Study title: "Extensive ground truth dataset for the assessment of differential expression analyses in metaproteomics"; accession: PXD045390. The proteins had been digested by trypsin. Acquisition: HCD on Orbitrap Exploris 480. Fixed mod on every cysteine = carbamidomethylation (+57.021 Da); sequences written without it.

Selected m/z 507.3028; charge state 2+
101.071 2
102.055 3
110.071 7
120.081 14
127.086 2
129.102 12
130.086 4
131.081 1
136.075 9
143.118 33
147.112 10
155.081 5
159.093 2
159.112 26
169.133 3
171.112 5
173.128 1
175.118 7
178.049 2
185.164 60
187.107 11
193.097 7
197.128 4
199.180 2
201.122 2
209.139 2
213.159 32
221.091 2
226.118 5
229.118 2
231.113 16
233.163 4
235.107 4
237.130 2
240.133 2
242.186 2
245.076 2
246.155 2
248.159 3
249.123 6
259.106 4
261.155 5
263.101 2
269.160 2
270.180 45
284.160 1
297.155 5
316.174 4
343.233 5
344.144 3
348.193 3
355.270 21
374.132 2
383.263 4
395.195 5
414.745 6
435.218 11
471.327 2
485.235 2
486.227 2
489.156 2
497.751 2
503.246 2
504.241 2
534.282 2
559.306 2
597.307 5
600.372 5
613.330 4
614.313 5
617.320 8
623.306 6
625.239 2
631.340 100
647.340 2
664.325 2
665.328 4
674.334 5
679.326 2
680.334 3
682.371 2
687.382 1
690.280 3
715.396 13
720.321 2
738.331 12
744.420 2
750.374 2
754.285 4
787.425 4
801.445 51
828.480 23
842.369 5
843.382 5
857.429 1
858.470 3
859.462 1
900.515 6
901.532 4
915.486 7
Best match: LVGIPVSSNK (0.50); else IVGIPVSSNK (0.50)
The I/L forms fit the peaks equally well.
Precursor neutral mass: 1012.591 Da
Fragment annotation (first sequence): 129.102 [y1-H2O], 130.086 [y1-NH3], 143.118 [internal-GI-CO], 147.112 [y1], 159.112 [internal-VS-CO], 169.133 [internal-PV-CO], 171.112 [internal-GI], 185.164 [a2], 187.107 [internal-VS], 197.128 [internal-PV], 213.159 [b2], 242.186 [a3], 261.155 [y2], 270.180 [b3], 284.160 [internal-PVS], 316.174 [y6++], 355.270 [a4], 383.263 [b4], 435.218 [y4], 485.235 [internal-PVSSN], 534.282 [y5], 613.330 [y6-H2O], 614.313 [y6-NH3], 631.340 [y6], 744.420 [y7], 801.445 [y8], 900.515 [y9]